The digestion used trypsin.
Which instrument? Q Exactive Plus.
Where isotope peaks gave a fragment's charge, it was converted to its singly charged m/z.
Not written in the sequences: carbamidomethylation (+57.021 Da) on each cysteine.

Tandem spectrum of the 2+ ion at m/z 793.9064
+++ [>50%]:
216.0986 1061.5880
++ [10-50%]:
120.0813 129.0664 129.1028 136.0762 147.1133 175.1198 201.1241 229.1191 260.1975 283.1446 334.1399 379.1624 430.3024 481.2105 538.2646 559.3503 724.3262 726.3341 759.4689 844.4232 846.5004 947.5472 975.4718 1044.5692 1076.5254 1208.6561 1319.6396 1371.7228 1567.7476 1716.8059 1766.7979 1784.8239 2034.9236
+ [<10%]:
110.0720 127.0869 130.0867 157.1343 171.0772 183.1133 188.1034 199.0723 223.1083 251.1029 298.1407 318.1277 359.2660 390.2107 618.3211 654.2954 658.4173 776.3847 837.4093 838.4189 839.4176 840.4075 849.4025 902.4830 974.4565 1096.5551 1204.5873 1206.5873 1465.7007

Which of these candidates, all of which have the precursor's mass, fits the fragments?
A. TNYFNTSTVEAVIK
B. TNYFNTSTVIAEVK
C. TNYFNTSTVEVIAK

TNYFNTSTVEAVIK (A). Matches (b and y ions) = 14 for A, 11 for B and 12 for C.

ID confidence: 0.99
Labelled peaks: 216.0986 b2 | 1061.5880 y10 | 379.1624 b3 | 136.0762 imm Y | 1208.6561 y11 | 947.5472 y9 | 846.5004 y8 | 229.1191 internal VE | 120.0813 imm F | 201.1241 internal TV | 1371.7228 y12 | 129.1028 y1-H2O | 559.3503 y5 | 430.3024 y4 | 260.1975 y2 | 147.1133 y1 | 759.4689 y7 | 1044.5692 y10-NH3 | 188.1034 a2 | 199.0723 b2-NH3 | 183.1133 internal TV-H2O | 658.4173 y6 | 359.2660 y3 | 130.0867 y1-NH3